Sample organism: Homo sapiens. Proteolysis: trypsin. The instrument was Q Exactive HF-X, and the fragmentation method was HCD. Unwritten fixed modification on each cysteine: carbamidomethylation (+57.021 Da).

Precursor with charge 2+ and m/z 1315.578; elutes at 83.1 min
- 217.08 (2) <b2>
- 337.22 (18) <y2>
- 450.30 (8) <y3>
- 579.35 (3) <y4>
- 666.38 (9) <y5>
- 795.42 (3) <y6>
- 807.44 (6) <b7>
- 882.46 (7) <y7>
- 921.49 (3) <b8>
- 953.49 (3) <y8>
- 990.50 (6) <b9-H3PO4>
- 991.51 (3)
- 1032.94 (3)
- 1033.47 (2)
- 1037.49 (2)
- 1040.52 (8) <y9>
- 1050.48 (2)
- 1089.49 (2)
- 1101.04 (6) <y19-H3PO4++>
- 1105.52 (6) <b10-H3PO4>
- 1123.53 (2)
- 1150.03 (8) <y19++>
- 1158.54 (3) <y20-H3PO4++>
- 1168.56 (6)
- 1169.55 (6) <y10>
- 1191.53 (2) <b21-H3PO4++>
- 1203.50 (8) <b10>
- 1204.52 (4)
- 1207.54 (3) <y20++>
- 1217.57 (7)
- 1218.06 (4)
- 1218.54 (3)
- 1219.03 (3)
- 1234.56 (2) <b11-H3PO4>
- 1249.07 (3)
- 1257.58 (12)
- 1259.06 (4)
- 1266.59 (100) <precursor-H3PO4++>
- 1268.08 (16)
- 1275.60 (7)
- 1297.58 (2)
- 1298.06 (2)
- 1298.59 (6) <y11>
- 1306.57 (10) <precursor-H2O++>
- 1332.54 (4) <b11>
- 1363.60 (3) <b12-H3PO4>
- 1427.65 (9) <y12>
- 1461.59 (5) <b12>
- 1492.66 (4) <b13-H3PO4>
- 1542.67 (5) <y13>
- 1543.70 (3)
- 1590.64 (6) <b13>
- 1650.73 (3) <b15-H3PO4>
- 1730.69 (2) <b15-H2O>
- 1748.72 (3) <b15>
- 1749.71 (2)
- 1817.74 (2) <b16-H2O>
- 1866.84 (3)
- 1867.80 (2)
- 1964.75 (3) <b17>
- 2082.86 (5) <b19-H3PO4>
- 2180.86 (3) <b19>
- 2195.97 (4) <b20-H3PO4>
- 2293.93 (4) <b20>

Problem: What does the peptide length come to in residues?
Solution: It contains 22 residues.

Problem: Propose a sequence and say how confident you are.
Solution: SEDSLLR(+6.02)NS(+79.97)DEEESASESELWK(+4.03)
Certainty: good

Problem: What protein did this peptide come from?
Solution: Protein FRA10AC1 (FRA10AC1, Q70Z53), residues 270 to 291.

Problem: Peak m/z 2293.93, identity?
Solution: The ion at m/z 2293.93 is b20, corresponding to the first 20 residues (SEDSLLRNSDEEESASESEL), charge 1+.